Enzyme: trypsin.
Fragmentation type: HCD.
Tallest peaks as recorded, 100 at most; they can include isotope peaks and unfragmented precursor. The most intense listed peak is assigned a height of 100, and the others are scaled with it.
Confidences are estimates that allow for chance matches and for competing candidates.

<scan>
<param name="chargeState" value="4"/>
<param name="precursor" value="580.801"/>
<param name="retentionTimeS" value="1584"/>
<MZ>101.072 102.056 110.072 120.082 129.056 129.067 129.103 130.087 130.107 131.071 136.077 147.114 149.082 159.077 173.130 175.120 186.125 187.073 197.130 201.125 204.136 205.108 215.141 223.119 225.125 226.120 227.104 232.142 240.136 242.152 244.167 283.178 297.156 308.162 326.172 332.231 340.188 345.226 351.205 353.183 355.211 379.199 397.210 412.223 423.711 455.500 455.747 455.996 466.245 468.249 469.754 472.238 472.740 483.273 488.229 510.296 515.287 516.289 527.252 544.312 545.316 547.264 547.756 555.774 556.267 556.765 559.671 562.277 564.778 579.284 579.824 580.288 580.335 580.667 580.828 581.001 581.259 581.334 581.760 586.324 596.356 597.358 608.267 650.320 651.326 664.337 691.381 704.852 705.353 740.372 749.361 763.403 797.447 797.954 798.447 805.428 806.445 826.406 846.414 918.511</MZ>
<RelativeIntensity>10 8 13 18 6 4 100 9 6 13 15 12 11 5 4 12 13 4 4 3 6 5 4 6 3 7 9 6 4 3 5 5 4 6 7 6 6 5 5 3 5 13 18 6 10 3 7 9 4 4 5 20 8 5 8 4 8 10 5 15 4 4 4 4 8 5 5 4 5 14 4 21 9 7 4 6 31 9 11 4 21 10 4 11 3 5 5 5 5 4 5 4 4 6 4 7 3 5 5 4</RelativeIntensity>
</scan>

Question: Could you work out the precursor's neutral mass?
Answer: 2319.175 Da, the result of (m/z minus 1.00728) times 4.

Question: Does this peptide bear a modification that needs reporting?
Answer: Yes, it carries oxidation on M13.

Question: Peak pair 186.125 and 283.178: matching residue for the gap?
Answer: Difference 97.053, in line with proline (P) (residue mass 97.053).

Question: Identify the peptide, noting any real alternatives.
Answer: GKPELQTSASQQM[Oxidation]LNFPDKGK (high, 99%)

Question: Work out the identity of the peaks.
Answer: 129.103 = y1-H2O; 120.082 = immonium F; 544.312 = y5; 186.125 = b2; 147.114 = y1; 101.072 = immonium Q; 130.087 = y1-NH3; 102.056 = immonium E; 805.428 = y7; 130.107 = y1-H2O iso1; 332.231 = y3; 204.136 = y2; 412.223 = b4; 705.353 = y12++ iso1; 283.178 = b3; 704.852 = y12++; 691.381 = y6; 555.774 = b11-NH3++; 918.511 = y8; 545.316 = y5 iso1; 740.372 = y13++

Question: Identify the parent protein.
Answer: Isoform 2 of SWI/SNF complex subunit SMARCC2 (SMARCC2, Q8TAQ2-2), residues 577 to 597.